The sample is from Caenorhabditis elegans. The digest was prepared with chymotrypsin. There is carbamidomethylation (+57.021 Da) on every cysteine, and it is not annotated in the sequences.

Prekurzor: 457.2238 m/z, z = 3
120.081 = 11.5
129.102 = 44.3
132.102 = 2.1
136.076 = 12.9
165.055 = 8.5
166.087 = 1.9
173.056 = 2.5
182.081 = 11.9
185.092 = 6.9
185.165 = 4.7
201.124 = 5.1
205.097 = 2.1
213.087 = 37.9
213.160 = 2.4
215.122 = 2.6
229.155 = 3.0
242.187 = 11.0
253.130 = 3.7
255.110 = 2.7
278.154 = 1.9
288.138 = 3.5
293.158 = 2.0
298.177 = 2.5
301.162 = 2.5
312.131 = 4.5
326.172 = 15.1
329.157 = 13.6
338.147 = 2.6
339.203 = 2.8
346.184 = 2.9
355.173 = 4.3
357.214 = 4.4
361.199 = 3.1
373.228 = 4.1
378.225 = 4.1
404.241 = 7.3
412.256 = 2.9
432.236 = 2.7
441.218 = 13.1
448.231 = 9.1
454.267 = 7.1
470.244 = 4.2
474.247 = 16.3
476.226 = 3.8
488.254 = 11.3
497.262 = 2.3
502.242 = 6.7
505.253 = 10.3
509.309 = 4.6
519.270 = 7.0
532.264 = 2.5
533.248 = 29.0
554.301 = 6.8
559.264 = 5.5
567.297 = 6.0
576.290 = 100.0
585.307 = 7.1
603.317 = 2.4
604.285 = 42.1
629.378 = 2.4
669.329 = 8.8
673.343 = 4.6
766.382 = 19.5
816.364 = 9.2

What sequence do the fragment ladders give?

With a charge of 3+, the precursor at m/z 457.2238 amounts to 1368.650 Da as a neutral molecule.

For the y series, read from the C-terminus and start from water plus a proton (19.018):
y1 182.081: +163.063 = Y
y3 441.218: +259.137 = a gap consistent with K + M
y4 554.301: +113.083 = L/I
y5 669.329: +115.028 = D
y6 766.382: +97.053 = P
From the last y ion to the whole peptide (MH+): 603.27 = an unresolved gap

The b series is read from the N-terminus and starts from a proton (1.007):
b2 173.056: +172.049 = a gap consistent with D + G
b3 329.157: +156.101 = R
b4 476.226: +147.069 = F
b5 533.248: +57.022 = G
b6 604.285: +71.037 = A
b8 816.364: +212.079 = a gap consistent with D + P

Result: [172.049 Da]RFGAPDL[259.137 Da]Y, incomplete where a mass is shown. Any L could be I.

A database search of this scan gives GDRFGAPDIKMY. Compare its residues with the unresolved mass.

- GD: calculated 172.048, observed 172.049
- KM: calculated 259.135, observed 259.137
Peptide mass: 1368.650 Da (calculated).

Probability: 0.99
Labelled peaks: y1 (182.081) | y3 (441.218) | y4 (554.301) | y5 (669.329) | y6 (766.382) | b2 (173.056) | b3 (329.157) | b4 (476.226) | b5 (533.248) | b6 (604.285) | b8 (816.364) | b3-NH3 (312.131) | a3 (301.162) | a4 (448.231) | a5 (505.253) | a6 (576.290) | internal PDI (326.172) | internal DIK (357.214) | internal RFG (361.199) | internal IKM (373.228) | internal RFGA (432.236) | internal PDIK (454.267) | internal DIKM (488.254) | internal PDIKM (585.307) | imm. F (120.081) | imm. Y (136.076)